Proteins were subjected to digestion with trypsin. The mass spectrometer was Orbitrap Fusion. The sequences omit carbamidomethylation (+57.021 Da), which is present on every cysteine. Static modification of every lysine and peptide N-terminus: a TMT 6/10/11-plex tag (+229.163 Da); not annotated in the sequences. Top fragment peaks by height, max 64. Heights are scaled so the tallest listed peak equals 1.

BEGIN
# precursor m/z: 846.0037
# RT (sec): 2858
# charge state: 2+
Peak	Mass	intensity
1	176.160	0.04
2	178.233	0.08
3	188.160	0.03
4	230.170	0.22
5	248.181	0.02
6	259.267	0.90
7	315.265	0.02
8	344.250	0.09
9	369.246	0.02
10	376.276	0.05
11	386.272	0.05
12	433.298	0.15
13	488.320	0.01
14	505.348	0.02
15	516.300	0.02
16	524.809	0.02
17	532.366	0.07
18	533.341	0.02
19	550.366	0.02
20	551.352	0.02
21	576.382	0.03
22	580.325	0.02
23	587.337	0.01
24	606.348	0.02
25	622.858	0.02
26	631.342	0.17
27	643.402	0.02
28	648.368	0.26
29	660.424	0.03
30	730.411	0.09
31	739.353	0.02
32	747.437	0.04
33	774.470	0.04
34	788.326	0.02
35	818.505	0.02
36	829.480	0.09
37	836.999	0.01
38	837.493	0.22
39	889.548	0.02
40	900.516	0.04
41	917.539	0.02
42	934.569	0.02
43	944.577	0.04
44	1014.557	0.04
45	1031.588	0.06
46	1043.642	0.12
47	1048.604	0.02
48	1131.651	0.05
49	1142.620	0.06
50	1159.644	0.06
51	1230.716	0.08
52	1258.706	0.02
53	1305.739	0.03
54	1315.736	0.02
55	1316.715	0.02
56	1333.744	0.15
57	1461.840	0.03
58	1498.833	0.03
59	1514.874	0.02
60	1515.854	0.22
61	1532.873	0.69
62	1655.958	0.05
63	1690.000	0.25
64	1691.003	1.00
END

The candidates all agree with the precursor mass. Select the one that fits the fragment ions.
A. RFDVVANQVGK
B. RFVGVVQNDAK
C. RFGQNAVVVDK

A.

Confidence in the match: secure
Peak annotations: 230.170: intact tag; 376.276: y1+; 386.272: b1+; 433.298: y2+; 505.348: a2+; 516.300: b7++; 532.366: y3+; 533.341: b2+; 580.325: b8++; 631.342: b3-NH3+; 643.402: y4-NH3+; 648.368: b3+; 660.424: y4+; 730.411: b4-NH3+; 747.437: b4+; 774.470: y5+; 829.480: b5-NH3+; 836.999: precursor-H2O++; 837.493: precursor-NH3++; 889.548: a6+; 900.516: b6-NH3+; 917.539: b6+; 944.577: y7+; 1014.557: b7-NH3+; 1031.588: b7+; 1043.642: y8+; 1131.651: a8+; 1142.620: b8-NH3+; 1159.644: b8+; 1230.716: a9+; 1258.706: b9+; 1305.739: y10+; 1315.736: b10+; 1691.003: precursor+